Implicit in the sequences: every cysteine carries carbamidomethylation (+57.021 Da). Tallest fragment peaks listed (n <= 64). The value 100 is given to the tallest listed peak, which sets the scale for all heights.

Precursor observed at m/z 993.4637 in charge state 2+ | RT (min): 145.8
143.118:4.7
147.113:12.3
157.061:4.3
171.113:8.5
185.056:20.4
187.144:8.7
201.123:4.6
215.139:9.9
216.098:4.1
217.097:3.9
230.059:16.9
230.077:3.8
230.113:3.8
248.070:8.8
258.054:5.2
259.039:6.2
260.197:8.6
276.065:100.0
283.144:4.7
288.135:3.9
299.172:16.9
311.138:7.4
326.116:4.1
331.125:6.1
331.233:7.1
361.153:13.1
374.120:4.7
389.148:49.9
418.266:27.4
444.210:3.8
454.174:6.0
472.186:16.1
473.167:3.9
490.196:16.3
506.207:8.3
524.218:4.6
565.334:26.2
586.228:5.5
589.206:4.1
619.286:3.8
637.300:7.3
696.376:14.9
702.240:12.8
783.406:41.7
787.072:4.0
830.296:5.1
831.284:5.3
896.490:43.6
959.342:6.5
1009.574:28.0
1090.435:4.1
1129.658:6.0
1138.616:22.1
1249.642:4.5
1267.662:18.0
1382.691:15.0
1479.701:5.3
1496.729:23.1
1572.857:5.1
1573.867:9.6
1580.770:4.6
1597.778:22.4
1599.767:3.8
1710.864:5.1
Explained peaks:
  147.113 y1 +K
  260.197 y2 +I
  331.233 y3 +A
  418.266 y4 +S
  565.334 y5 +F
  696.376 y6 +M
  783.406 y7 +S
  896.490 y8 +L
  1009.574 y9 +I
  1138.616 y10 +E
  1267.662 y11 +E
  1597.778 y14 +SNE
  1710.864 y15 +L
  276.065 b2 +CD
  389.148 b3 +L
  1090.435 b9
  1249.642 y11-H2O
  258.054 b2-H2O
  702.240 b6-NH3
  830.296 b7-H2O
  831.284 b7-NH3
  959.342 b8-H2O
  248.070 a2
  361.153 a3
  201.123 int LS
  331.125 int SNE
  444.210 int LSNE
Putative peptide: CDLSNEEEILSMFSAIK, probability 99%
Precursor error: +0.3 ppm; Matched intensity: 64%; Bonds covered: 13 of 16; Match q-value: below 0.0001; From protein: Dehydrogenase/reductase SDR family member 11 (dhrs11a, A0A8C4H1X5); Protein's organism: Dicentrarchus labrax

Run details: The sample derives from Dicentrarchus labrax. Conditions of this sample: material: liver; time: 85 days of feeding. The peptides come from proteins digested with trypsin. Instrument: Q Exactive.